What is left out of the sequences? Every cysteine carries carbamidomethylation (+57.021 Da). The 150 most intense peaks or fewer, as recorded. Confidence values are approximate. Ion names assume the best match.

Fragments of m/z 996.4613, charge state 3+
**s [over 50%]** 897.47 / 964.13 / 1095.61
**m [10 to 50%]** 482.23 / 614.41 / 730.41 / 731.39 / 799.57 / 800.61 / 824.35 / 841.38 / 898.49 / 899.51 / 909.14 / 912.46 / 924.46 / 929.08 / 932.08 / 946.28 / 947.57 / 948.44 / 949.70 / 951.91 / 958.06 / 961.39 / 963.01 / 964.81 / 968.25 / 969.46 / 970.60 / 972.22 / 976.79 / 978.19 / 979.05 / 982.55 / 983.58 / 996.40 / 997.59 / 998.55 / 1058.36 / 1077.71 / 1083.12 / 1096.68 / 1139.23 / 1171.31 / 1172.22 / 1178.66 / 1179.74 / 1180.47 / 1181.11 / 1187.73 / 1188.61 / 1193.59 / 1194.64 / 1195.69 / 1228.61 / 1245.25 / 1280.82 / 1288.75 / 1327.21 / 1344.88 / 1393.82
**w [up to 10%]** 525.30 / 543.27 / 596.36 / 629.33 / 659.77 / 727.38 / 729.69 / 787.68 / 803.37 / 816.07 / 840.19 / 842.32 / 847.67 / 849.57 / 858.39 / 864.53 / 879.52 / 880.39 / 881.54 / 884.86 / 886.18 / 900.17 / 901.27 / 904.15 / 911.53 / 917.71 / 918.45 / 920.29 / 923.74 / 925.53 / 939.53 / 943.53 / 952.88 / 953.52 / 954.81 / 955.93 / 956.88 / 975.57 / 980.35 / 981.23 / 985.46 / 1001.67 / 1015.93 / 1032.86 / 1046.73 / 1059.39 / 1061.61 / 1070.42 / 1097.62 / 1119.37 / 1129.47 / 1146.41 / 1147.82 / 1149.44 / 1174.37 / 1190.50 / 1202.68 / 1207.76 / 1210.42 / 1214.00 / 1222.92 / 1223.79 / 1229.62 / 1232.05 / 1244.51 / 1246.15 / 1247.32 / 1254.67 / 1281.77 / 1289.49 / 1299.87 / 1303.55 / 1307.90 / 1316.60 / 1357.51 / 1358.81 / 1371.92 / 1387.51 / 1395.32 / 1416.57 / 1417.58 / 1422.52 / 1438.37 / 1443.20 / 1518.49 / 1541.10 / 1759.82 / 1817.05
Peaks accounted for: 482.23: y4; 629.33: y5 +F; 730.41: y6 +T; 858.39: y7 +Q; 1058.36: y9 +AE; 1228.61: y11 +GL; 1357.51: y12 +E; 1139.23: y20^2+; 1187.73: y21^2+ +P; 1280.82: y23^2+ +DA; 1344.88: y24^2+ +Q; 543.27: b5; 614.41: b6 +A; 824.35: b8 +PL; 911.53: b9 +S; 1416.57: b13; 816.07: b15^2+ +TI; 1759.82: b16 +E; 880.39: b16^2+; 909.14: b17^2+ +G; 1180.47: b22^2+; 841.38: y7-NH3; 969.46: y8-H2O; 525.30: b5-H2O; 596.36: b6-H2O; 900.17: b17-H2O^2+; 1171.31: b22-H2O^2+ or y10; 964.13: precursor-H3PO4^3+; 842.32: y7-NH3 M+1; 970.60: y8-H2O M+1; 1059.39: y9 M+1; 1229.62: y11 M+1
Rank 1: SLVQDAPLSDCTETIEGLAEQTFS(ph)PAK
Certainty: 98%
Other possibilities: none
Modifications: phosphorylation on S24
Explained intensity: 27%
Backbone bonds with an ion: 16 of 26
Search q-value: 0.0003
Species: Mus musculus
Measured neutral mass: 2986.362 Da

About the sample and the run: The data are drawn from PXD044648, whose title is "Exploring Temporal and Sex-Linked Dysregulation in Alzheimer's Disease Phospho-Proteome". The analysed material came from Mus musculus. Hippocampus lysed in 2% SDS with protease/phosphatase inhibitors, FASP digestion with LysC/trypsin, C18 desalting, TiO2 phosphopeptide enrichment; 300 ng injected, randomized; NanoAcquity UPLC with Orbitrap Elite LC-MS/MS. Sample details: material: hippocampus; time: 9 months of age; extract: TiO2-enriched phosphopeptides. The digestion used trypsin. Data were collected with CID fragmentation on LTQ Orbitrap Elite. Low-resolution MS/MS; allow 0.5 m/z on fragment masses.